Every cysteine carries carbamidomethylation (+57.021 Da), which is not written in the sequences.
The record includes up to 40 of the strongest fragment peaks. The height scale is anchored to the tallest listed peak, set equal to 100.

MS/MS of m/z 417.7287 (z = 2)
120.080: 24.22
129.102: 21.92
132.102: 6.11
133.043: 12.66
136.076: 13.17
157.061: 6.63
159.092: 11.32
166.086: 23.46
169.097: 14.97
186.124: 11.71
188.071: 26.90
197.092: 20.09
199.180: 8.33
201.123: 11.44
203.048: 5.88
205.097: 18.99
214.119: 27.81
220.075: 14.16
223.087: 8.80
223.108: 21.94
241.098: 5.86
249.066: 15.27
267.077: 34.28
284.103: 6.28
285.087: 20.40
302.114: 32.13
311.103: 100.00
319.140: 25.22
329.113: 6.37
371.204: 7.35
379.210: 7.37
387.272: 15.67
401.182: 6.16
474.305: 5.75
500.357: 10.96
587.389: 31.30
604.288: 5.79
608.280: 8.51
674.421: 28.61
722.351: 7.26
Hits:
#1 CSSIRVI | near certain, 99%
Molecular formula: C34H63N11O11S | Calculated mass: 833.4429 Da | Intensity explained: 18% | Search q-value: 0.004 | Organism: Caenorhabditis elegans | Order taken from the database: none
Peak identities: 132.102 = y1 +I | 387.272 = y3 +RV | 500.357 = y4 +I | 587.389 = y5 +S | 674.421 = y6 +S | 604.288 = b5 | 133.043 = a1 | 220.075 = a2

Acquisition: Material from Caenorhabditis elegans was analysed. The sample: strain: syp-4::ha(ie29); gfp::cosa-1(meIs8); genotype: HA-tagged SYP-4, GFP-tagged COSA-1; material: meiotic nuclei from germline; time: young adult (48 hours after L1); medium: peptone-enriched nematode growth medium with E. coli OP50; treatment: bait: anti-HA antibody (SYP-4::HA); extract: anti-HA immunoprecipitation, in-gel digestion. Digestion protease: chymotrypsin.